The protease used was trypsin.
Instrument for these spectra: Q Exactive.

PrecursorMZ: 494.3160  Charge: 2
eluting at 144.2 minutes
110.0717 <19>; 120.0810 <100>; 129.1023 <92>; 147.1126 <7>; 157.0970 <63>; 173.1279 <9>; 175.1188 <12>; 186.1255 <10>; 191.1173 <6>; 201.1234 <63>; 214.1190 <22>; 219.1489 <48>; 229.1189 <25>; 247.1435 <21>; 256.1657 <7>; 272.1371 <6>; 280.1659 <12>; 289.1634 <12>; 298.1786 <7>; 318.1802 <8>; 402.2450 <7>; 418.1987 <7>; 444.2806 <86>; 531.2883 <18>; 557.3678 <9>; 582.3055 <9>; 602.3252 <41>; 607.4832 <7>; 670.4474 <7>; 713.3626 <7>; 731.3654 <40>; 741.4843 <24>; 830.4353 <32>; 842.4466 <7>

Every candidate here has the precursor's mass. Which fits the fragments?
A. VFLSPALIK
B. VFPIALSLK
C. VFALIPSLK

The answer is C.

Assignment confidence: confident
Peak annotations:
  120.08 immonium F
  129.10 y1-H2O
  147.11 y1
  219.15 a2
  247.14 b2
  318.18 b3
  444.28 y4
  557.37 y5
  670.45 y6
  741.48 y7